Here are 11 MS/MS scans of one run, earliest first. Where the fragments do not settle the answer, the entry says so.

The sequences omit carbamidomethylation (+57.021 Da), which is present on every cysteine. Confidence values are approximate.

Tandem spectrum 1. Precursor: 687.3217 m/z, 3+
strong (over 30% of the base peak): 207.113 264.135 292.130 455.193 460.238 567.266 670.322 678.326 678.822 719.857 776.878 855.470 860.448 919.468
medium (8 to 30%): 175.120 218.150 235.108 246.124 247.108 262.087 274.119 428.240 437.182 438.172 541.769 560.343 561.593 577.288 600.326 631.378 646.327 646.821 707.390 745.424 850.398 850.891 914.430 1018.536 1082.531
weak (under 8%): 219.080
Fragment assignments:
b6	600.326
b13^2+	577.288
b15^2+	670.322
b16^2+	719.857
b17^2+	776.878
b18^2+	850.398
b20^2+	914.430
Sequence: SRNGGKPAAGAADADVNM(ox)AGVD
Confidence: 0.90
Alternatives: none
Further peaks fit a co-eluting peptide: QYYPDASKM(ox)VR, 2+, precursor 687.33. Ions: y1 175.120, b2 292.130, b3 455.193, y6 707.390, y8 919.468, y9 1082.531

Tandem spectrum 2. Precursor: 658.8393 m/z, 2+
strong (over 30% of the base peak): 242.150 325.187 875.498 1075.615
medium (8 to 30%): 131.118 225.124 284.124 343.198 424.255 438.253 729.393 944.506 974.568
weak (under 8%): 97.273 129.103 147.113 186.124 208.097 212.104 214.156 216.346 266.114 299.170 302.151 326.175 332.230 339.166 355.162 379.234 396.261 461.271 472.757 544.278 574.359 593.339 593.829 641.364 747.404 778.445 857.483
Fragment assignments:
y1	147.113
y10	944.506
y10^2+	472.757
y1-H2O	129.103
b3-H2O	284.124
b4-H2O	355.162
Sequence: (ac)-ATSAPASGTGVEVK
Confidence: 0.60
Alternatives: another sequence or form (confidence 0.40)
Further peaks fit a co-eluting peptide: LQTVPGFIEGKK, 2+, precursor 658.88. Ions: b2 242.150, y3 332.230, b3 343.198, y4 461.271, y5 574.359, y7 778.445, y8 875.498, y9 974.568, y10 1075.615

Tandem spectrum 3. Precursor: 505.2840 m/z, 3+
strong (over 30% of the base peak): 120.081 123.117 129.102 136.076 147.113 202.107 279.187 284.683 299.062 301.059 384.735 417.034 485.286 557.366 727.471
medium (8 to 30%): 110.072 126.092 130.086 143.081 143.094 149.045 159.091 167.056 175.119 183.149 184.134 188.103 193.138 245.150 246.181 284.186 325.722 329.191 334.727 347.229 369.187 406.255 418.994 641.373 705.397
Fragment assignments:
y1	147.113
y2	246.181
y3	347.229
y5	557.366
y5^2+	279.187
y7	727.471
y1-H2O	129.102
y1-NH3	130.086
a2	188.103
internal WKGL	485.286
immonium W	159.091
Sequence: NTQEWKGLPITVK
Confidence: 0.90
Alternatives: none

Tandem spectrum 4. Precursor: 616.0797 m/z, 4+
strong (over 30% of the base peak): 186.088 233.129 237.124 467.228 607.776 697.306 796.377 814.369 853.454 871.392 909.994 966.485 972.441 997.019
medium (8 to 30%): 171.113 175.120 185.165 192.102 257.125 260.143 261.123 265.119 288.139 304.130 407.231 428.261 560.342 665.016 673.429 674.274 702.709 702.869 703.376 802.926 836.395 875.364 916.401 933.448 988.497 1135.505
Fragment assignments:
y17^2+	997.019
y17^3+	665.016
y18^3+	702.709
b2	186.088
b3	257.125
y17-NH3^2+	988.497
Sequence: NAAVICLTTVNKEDESK(me)LSNLK
Confidence: 0.30
Alternatives: NAAVICLTTVNK(me)EDESKLSNLK (confidence 0.30); another sequence or form (confidence 0.40)
The site of the modification is ambiguous.

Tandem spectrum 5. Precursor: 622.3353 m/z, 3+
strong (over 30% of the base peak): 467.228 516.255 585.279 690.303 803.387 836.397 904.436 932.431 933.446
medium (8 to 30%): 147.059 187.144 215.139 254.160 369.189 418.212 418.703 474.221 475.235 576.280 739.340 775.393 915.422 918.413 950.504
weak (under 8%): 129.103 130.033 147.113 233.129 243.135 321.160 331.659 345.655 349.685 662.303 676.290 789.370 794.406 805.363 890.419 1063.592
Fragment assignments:
y6	794.406
y8	950.504
y9	1063.592
b2	215.139
a2	187.144
Sequence: TLINNM(ox)VIGVSQKFER
Confidence: 0.90
Alternatives: none

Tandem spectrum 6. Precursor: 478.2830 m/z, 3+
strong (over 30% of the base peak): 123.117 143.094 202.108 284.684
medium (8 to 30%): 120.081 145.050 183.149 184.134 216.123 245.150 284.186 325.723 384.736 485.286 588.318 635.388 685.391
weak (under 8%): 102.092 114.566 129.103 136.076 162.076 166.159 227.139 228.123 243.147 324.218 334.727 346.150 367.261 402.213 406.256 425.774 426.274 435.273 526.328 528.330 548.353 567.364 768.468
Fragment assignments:
y3	435.273
y4	548.353
y5	635.388
b5	588.318
immonium F	120.081
Sequence: KVMTQPISLIFR
Confidence: 0.90
Alternatives: none

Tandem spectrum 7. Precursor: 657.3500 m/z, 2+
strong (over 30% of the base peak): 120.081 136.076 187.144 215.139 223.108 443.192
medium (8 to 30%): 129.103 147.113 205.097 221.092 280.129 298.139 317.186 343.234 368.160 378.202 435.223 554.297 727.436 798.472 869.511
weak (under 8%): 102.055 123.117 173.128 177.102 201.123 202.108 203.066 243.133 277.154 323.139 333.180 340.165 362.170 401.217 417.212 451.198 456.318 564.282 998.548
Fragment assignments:
y1	147.113
y3	343.234
y4	456.318
y7	727.436
y8	798.472
y9	869.511
y10	998.548
b2	203.066
y1-H2O	129.103
b3-H2O	298.139
immonium E	102.055
Sequence: DSLEAAGVDIPVK
Confidence: 0.90
Alternatives: none

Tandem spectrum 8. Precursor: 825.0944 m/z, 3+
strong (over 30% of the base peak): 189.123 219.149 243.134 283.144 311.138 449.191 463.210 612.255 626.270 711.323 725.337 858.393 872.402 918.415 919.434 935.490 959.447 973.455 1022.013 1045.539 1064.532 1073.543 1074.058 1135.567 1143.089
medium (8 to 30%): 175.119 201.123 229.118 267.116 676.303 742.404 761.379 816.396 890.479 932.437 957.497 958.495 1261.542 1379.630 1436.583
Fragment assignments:
y2	189.123
b17^2+	957.497
b18^2+	1022.013
b20^2+	1143.089
a2	219.149
Sequence: FVKVNYSGTNTANFKLEELEVA
Confidence: 0.60
Alternatives: another sequence or form (confidence 0.40)

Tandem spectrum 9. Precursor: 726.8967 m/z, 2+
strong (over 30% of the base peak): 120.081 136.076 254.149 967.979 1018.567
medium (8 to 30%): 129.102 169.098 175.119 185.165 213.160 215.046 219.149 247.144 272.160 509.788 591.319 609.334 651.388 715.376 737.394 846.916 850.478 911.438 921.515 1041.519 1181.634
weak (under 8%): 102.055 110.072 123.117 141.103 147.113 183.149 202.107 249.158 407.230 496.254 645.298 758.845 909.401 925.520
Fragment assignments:
y1	175.119
y4	496.254
y5	609.334
y6	737.394
y7	850.478
y8	921.515
y9	1018.567
y9^2+	509.788
y10	1181.634
y10^2+	591.319
b3	272.160
b3-H2O	254.149
internal PA-CO	141.103
internal PA	169.098
immonium F	120.081
immonium Y	136.076
Sequence: GTLYPALQLSSFR
Confidence: 0.99
Alternatives: none

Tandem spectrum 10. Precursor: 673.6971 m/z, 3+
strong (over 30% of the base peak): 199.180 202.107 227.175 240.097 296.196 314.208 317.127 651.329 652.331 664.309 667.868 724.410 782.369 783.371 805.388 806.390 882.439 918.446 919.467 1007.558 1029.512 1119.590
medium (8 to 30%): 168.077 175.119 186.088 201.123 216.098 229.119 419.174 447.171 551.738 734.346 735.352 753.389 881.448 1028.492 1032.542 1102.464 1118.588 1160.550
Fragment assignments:
y9	1007.558
y12^2+	667.868
y13^2+	724.410
b2-H2O	240.097
b7-H2O	782.369
Sequence: EQTNVIDLVSM(ox)LTKGQVK
Confidence: 0.60
Alternatives: another sequence or form (confidence 0.40)
Further peaks fit a co-eluting peptide: LISLIAIEEGMR, 2+, precursor 672.88. Ions: y1 175.119, b2 227.175, b3 314.208, y6 734.346, y7 805.388, y10 1118.588

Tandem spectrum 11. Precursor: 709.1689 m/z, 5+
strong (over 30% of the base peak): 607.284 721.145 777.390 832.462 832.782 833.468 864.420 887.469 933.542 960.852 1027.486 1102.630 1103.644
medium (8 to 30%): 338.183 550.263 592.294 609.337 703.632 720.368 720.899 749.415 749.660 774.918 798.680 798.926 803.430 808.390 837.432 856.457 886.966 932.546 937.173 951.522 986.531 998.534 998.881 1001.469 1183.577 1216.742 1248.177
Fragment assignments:
y5	609.337
y13^2+	837.432
y14^2+	886.966
y16^2+	986.531
y22^2+	1248.177
y22^3+	832.462
y25^3+	937.173
y26^3+	960.852
y27^3+	998.534
y7-NH3	833.468
y14^2+ isotope	887.469
Sequence: DAM(ox)NTLAADKPQAAGVAKVFYRDIEQLTVYAR
Confidence: 0.90
Alternatives: none

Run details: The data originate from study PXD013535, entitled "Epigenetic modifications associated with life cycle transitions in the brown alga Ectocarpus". Species of origin: Ectocarpus siliculosus. Sample conditions: strain: Ec32; material: histones from isolated nuclei; extract: acid-extracted histones, SDS-PAGE gel band, protease digest. The protein sample was treated with trypsin for digestion. Precursors were fragmented using HCD; instrument: Q Exactive HF-X.